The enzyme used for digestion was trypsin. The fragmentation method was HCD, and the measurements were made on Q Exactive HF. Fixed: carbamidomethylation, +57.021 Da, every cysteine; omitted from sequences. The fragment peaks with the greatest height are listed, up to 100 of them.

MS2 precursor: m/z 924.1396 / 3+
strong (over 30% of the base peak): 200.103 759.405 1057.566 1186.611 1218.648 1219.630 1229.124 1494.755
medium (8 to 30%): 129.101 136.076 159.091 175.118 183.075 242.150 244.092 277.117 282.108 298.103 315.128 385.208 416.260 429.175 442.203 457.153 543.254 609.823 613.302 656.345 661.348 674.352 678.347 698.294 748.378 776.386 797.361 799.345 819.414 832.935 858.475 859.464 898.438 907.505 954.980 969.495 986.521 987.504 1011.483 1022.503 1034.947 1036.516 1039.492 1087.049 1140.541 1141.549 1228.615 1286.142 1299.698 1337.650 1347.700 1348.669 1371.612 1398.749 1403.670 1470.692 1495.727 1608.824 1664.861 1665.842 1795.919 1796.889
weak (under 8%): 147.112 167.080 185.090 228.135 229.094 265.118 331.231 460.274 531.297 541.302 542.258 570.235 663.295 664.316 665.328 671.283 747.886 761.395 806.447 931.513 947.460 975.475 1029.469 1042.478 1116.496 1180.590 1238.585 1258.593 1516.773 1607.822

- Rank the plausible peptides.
  AQDPSVTYLMGLFEPVDTKFDIQR 0.90

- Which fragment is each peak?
  y10	1218.648
y21-H2O++	1219.630
y12	1494.755
y21++ M+1	1229.124
b2	200.103
y7	907.505
y14	1664.861
b2-NH3	183.075
y11	1347.700
y14++	832.935
y15	1795.919
y18++	1087.049
Y immonium	136.076
b3	315.128
y10++	609.823
y21++	1228.615
y11++	674.352
y16++	954.980
y5	678.347
y3	416.260
y17++	1036.516
b3-NH3	298.103
y1	175.118
y13 M+1	1608.824
y22++	1286.142
int PSVT	385.208
y4	531.297
y6	806.447
y13	1607.822
y12++	747.886
b12-H2O	1258.593
b9	975.475

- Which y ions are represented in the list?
  y1, y3, y4, y5, y6, y7, y10, y11, y12, y13, y14, y15, y16, y17, y18, y21 and y22.